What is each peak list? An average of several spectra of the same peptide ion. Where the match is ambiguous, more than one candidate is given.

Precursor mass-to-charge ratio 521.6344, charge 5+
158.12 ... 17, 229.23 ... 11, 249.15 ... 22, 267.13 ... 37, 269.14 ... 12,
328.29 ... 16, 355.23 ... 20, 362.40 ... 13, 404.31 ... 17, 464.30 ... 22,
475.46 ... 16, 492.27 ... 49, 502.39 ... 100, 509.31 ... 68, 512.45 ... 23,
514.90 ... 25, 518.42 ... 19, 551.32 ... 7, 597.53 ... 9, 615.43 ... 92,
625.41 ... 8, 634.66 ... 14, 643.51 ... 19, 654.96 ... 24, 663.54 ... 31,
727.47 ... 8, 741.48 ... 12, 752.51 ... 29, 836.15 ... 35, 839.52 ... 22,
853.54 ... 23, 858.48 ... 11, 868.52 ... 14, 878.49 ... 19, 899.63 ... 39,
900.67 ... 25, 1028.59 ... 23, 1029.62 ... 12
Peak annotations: y4 = 502.39, y5 +L = 615.43, y6 +H = 752.51, y7 +F = 899.63, y8 +E = 1028.59, y8 2+ = 514.90, y10 2+ +C[+57.0215]H = 663.54, b4 = 509.31, b6 +MT = 741.48, b13 2+ = 853.54, y1-NH3 = 158.12, y5-H2O = 597.53, b3-NH3 = 355.23, p-H2O 5+ = 518.42, y7 M+1 = 900.67, y8 M+1 = 1029.62
Rank 1: KNEHMTEDM[+15.9949]FC[+57.0215]HEFHLVDLR
Estimated confidence: moderate, 65%
Other candidates: KNEHM[+15.9949]TEDMFC[+57.0215]HEFHLVDLR (very weak, 25%)
Same sequence; the site is what is uncertain.

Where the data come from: In terms of species, the sample is from Zea mays. Fragmentation used: HCD. Expect fragment mass errors of up to 0.5 m/z.